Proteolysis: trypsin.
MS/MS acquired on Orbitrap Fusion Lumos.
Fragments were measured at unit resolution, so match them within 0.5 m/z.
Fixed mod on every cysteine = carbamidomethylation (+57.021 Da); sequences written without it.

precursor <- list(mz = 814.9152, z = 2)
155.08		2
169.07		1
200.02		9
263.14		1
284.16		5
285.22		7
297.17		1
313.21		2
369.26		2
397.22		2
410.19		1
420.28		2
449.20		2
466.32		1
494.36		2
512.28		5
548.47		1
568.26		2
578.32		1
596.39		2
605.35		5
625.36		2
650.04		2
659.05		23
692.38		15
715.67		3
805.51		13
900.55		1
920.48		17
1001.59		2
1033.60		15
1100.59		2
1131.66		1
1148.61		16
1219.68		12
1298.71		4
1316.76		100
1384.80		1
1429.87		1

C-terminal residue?
Arginine, i.e. R.

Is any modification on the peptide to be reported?
No modifications to list.

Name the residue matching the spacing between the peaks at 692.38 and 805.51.
The two peaks differ by 113.13; this matches leucine or isoleucine (L/I), residue mass 113.08.

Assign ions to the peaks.
420.28 y4
605.35 y6 +GQ
692.38 y7 +S
805.51 y8 +I
920.48 y9 +D
1033.60 y10 +L
1148.61 y11 +D
1219.68 y12 +A
1316.76 y13 +P
659.05 y13^2
715.67 y14^2 +L
200.02 b3 +AGA
313.21 b4 +L
596.39 b7 +PAD
1298.71 y13-H2O
650.04 y13-H2O^2
578.32 b7-H2O
285.22 a4

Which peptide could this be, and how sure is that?
AGALPADLDISGQGTSR - 0.99

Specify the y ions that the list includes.
y4, y6, y7, y8, y9, y10, y11, y12, y13 and y14.

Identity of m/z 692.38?
The annotation at m/z 692.38 is y7, which stands for the last 7 residues (SGQGTSR), charge 1+.

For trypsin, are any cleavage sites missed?
None present.

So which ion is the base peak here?
The peak at m/z 1316.76 is y13: the last 13 residues (PADLDISGQGTSR), charge 1+.